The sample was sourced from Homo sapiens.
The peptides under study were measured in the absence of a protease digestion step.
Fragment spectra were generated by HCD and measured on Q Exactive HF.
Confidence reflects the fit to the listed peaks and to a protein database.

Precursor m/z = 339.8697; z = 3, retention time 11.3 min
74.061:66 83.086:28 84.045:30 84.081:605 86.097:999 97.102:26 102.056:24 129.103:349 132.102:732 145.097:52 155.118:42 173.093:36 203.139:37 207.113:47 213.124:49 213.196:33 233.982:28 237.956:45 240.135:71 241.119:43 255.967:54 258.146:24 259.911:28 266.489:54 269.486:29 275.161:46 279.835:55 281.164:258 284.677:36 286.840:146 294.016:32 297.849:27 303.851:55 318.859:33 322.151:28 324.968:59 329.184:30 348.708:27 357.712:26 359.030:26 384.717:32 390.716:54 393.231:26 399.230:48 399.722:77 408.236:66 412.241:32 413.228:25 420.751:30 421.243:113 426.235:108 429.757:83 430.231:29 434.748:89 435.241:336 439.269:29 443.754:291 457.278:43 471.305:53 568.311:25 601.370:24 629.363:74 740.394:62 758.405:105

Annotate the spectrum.
132.10 = y1, 203.14 = y2, 281.16 = y5^2+, 258.15 = b2, 457.28 = b4, 357.71 = b6^2+, 408.24 = b7^2+, 443.75 = b8^2+, 240.14 = b2-H2O, 241.12 = b2-NH3, 439.27 = b4-H2O, 284.68 = b5-NH3^2+, 348.71 = b6-H2O^2+, 399.23 = b7-H2O^2+, 399.72 = b7-NH3^2+, 434.75 = b8-H2O^2+, 435.24 = b8-NH3^2+, 145.10 = int TA-CO, 173.09 = int TA, 329.18 = int EKA, 430.23 = int AKET, 74.06 = imm(T), 84.05 = imm(E-H2O), 84.08 = imm(K-NH3), 86.10 = imm(L/I), 102.06 = imm(E)

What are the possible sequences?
{"KEKAKETAL": "99%"}